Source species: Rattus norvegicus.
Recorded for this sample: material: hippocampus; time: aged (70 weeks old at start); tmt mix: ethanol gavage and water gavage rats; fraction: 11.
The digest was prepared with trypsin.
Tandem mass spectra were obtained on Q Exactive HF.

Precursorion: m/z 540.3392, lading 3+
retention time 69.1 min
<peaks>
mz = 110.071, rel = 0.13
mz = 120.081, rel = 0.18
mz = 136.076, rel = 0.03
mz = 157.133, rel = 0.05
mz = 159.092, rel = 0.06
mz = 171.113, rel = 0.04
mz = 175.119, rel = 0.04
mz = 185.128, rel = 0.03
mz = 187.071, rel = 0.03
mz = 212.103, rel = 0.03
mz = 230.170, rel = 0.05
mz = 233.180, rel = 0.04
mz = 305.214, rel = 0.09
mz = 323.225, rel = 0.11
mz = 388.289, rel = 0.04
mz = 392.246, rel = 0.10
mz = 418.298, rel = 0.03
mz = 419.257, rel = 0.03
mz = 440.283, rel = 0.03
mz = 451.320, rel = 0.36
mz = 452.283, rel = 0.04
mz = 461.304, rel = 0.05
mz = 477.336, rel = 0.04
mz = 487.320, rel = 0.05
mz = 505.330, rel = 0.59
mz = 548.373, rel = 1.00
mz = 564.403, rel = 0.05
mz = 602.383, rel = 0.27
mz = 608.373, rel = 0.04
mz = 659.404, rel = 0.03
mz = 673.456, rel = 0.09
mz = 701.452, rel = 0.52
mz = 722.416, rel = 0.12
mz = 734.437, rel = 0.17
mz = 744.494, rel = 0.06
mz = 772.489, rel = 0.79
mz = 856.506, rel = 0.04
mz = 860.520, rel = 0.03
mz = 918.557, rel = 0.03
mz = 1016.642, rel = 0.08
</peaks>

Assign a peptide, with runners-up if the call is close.
(tmtpro)-SLPVAIGEPK(tmtpro)
Chance of being right: 99%

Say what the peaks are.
{"157.133": "internal AI-CO", "171.113": "internal VA", "185.128": "internal AI", "187.071": "internal GE", "305.214": "tag ion", "392.246": "b1", "451.320": "y1", "477.336": "a2", "487.320": "b2-H2O", "505.330": "b2", "548.373": "y2", "602.383": "b3", "659.404": "y3-H2O", "673.456": "a4", "701.452": "b4", "734.437": "y4", "744.494": "a5", "772.489": "b5", "918.557": "y6"}